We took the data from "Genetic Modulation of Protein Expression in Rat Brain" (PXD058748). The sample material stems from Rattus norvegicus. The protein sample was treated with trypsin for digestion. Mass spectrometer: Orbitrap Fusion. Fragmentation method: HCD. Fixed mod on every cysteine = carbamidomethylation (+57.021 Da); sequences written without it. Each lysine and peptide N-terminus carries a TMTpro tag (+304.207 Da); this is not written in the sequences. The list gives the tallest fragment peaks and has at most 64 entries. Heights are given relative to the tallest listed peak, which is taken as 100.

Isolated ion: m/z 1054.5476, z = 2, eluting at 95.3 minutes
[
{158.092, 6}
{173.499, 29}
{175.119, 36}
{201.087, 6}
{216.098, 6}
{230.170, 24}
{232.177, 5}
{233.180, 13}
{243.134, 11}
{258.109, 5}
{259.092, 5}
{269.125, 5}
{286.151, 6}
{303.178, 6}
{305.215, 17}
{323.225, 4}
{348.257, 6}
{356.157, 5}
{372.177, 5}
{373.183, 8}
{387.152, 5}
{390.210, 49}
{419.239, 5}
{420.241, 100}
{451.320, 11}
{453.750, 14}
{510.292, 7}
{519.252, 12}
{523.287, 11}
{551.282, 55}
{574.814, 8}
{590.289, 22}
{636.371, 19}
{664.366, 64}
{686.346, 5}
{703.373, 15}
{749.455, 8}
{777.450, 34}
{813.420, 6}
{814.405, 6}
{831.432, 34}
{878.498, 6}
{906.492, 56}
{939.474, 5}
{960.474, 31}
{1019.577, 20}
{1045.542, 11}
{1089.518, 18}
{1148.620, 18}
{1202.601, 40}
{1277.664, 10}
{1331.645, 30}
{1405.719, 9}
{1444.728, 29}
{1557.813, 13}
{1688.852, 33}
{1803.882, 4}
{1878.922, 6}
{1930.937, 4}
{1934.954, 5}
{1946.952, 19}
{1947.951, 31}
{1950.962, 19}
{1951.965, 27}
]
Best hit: DMLLELEEQLAESQR
Reliability: 99%
PTMs: only the fixed ones
Molecular formula: C83[13C]7H151N21[15N]2O32S
Monoisotopic mass: 2107.0792 Da
Intensity explained: 77%
Backbone bonds with an ion: 14 of 14
Order not shown by the fragments: none
Annotated peaks: {"175.119": "y1 +R", "303.178": "y2 +Q", "390.210": "y3 +S", "519.252": "y4 +E", "590.289": "y5 +A", "703.373": "y6 +L", "831.432": "y7 +Q", "960.474": "y8 +E", "1089.518": "y9 +E", "1202.601": "y10 +L", "1331.645": "y11 +E", "1444.728": "y12 +L", "1557.813": "y13 +L", "1688.852": "y14 +M", "420.241": "b1 +D", "551.282": "b2 +M", "664.366": "b3 +L", "777.450": "b4 +L", "906.492": "b5 +E", "1019.577": "b6 +L", "1148.620": "b7 +E", "1277.664": "b8 +E", "1405.719": "b9 +Q", "158.092": "y1-NH3", "286.151": "y2-NH3", "373.183": "y3-NH3", "686.346": "y6-NH3", "813.420": "y7-H2O", "814.405": "y7-NH3", "523.287": "a2", "636.371": "a3", "749.455": "a4", "878.498": "a5", "1045.542": "prec-H2O 2+", "201.087": "int. AE", "216.098": "int. SQ", "243.134": "int. LE", "258.109": "int. EQ", "259.092": "int. EE", "372.177": "int. ELE", "387.152": "int. EEQ", "305.215": "cleaved tag"}